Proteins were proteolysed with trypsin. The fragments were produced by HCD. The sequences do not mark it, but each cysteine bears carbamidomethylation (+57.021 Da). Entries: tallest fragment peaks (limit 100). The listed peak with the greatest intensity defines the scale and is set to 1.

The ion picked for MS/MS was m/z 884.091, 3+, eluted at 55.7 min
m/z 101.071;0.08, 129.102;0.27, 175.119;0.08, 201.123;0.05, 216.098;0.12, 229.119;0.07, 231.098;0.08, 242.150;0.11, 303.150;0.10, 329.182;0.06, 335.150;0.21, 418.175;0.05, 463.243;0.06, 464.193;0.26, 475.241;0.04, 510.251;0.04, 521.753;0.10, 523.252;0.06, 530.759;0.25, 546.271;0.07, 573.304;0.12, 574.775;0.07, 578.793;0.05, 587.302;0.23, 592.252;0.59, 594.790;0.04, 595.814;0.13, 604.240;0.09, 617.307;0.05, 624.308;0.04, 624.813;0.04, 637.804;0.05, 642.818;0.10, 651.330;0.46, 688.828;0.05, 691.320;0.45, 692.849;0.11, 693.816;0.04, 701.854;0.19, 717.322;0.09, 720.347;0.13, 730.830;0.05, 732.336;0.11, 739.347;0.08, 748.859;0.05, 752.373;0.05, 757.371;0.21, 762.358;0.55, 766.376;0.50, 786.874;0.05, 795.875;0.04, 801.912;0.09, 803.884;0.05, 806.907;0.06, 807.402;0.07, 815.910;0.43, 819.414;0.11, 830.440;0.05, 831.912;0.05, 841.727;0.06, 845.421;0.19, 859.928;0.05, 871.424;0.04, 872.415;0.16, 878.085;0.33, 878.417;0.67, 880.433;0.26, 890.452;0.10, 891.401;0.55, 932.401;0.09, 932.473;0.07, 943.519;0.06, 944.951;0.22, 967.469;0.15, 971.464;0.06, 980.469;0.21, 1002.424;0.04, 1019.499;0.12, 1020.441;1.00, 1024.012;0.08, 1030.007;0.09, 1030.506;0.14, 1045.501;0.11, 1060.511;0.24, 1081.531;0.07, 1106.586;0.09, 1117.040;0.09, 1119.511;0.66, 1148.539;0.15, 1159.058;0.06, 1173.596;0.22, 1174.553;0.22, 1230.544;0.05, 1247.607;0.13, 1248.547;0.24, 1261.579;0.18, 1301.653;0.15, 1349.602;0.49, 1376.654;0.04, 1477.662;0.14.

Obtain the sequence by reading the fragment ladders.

The precursor sits at m/z 884.091 with charge 3+, so the neutral mass is 2649.251 Da.

y ladder, starting at 19.018 for water plus a proton, read from the C-terminus:
y1 175.119: +156.101 = R
y2 335.150: +160.031 = C(+57.02)
y3 464.193: +129.043 = E
y4 592.252: +128.059 = Q
y5 691.320: +99.068 = V
y6 762.358: +71.038 = A
y7 891.401: +129.043 = E
y8 1020.441: +129.040 = E
y9 1119.511: +99.070 = V
y10 1248.547: +129.036 = E
y11 1349.602: +101.055 = T
y12 1477.662: +128.060 = Q
MH+ exceeds the last y ion by 1172.60, corresponding to an unread stretch

In the b series, reading runs from the N-terminus and begins at a proton (1.007):
b(n) 546.271: +545.264 = an unread stretch
b(n) 617.307: +71.036 = A
b(n) 732.336: +115.029 = D
b(n) 845.421: +113.085 = L/I
b(n) 1060.511: +215.090 = maybe N + T, or Q + S; order not shown
b(n) 1173.596: +113.085 = L/I
b(n) 1301.653: +128.057 = Q

From these steps alone: {545.264}ADL{215.090}LQTEVEEAVQECR. L is written for L/I.

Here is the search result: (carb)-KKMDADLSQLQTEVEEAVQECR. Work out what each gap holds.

(carb)-KKMD weighs 545.263, for the gap of 545.264.
SQ weighs 215.091, for the gap of 215.090.
Its calculated mass is 2649.237 Da, and the precursor gives 2649.251.

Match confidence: 99%
Interpreted peaks: 175.119 is y1, 335.150 is y2, 464.193 is y3, 592.252 is y4, 691.320 is y5, 762.358 is y6, 891.401 is y7, 1020.441 is y8, 1119.511 is y9, 1248.547 is y10, 1349.602 is y11, 1477.662 is y12, 795.875 is y13²⁺, 546.271 is b4, 617.307 is b5, 732.336 is b6, 845.421 is b7, 1060.511 is b9, 530.759 is b9²⁺, 1173.596 is b10, 587.302 is b10²⁺, 1301.653 is b11, 651.330 is b11²⁺, 701.854 is b12²⁺, 766.376 is b13²⁺, 815.910 is b14²⁺, 880.433 is b15²⁺, 944.951 is b16²⁺, 980.469 is b17²⁺, 1030.007 is b18²⁺, 1002.424 is y8-H2O, 1230.544 is y10-H2O, 786.874 is y13-H2O²⁺, 521.753 is b9-H2O²⁺, 578.793 is b10-NH3²⁺, 642.818 is b11-NH3²⁺, 692.849 is b12-H2O²⁺, 757.371 is b13-H2O²⁺, 806.907 is b14-H2O²⁺, 807.402 is b14-NH3²⁺, 871.424 is b15-H2O²⁺, 971.464 is b17-H2O²⁺, 878.085 is prec-H2O³⁺, 878.417 is prec-NH3³⁺, 201.123 is int. LS, 216.098 is int. SQ, 229.119 is int. DL, 231.098 is int. TE, 242.150 is int. QL, 329.182 is int. LSQ, 101.071 is Q immonium, 1030.506 is b18²⁺+i